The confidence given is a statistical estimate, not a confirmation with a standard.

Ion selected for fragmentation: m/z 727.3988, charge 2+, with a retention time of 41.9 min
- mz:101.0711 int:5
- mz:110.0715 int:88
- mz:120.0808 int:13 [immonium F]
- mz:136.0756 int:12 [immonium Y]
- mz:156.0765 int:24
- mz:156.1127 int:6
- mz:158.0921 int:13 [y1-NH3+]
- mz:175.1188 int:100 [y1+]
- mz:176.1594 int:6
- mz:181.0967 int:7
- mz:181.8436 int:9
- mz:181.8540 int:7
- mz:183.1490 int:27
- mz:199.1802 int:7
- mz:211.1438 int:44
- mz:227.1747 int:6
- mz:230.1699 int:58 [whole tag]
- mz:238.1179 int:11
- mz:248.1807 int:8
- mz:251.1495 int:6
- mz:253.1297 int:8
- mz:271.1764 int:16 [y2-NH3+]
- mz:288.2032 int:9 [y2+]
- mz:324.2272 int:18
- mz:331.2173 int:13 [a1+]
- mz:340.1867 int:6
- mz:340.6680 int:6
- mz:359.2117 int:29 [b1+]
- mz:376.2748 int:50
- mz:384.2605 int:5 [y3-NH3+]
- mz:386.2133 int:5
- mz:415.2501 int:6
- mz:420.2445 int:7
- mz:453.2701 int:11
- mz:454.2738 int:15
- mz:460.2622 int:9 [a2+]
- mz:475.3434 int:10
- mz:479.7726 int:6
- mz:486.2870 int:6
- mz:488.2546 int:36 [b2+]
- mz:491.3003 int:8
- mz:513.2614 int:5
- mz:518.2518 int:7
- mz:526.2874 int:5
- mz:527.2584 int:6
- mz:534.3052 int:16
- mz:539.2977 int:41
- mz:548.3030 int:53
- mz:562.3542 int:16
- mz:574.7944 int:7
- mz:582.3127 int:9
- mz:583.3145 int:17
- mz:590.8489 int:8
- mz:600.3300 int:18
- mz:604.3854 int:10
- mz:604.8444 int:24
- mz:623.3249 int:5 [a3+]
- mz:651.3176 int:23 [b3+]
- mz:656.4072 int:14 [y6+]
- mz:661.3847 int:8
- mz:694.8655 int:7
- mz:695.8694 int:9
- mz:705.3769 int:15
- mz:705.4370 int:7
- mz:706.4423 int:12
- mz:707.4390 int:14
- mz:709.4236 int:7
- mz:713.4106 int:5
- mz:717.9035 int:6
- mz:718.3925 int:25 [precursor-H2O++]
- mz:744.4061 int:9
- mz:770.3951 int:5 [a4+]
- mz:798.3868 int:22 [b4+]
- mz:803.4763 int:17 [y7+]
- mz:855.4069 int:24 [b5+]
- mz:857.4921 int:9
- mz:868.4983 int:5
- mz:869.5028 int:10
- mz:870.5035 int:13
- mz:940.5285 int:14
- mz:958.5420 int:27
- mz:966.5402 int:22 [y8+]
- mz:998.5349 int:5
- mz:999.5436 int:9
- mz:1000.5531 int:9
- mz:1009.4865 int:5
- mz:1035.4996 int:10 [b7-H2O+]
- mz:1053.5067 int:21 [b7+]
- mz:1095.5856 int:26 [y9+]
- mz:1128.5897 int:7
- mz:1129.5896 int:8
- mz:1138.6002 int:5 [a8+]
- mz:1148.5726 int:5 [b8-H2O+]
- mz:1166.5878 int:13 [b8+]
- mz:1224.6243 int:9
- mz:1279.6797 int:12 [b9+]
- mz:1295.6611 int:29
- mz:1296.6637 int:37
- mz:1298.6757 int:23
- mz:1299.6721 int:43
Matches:
* [TMT6plex]-EEYFGPTLLR	0.99
PTMs: a TMT 6/10/11-plex tag on the N-terminus
Formula: C65[13C]4H105N14[15N]O19
Calculated monoisotopic mass: 1452.7816 Da
Bond coverage: 8 of 9
Source protein: Penicillin-binding protein 1A (DQK91_03505, A0A6P1ZJ69)
Location: 571-580
Measured neutral mass: 1452.783 Da

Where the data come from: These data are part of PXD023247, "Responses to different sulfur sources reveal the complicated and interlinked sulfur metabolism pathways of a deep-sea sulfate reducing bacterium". The sample was obtained from Oceanidesulfovibrio marinus. Recorded for this sample: run type: fraction series; strain: CS1; material: cells. The proteins underwent trypsin digestion. Instrument = Q Exactive Plus; fragmentation = HCD.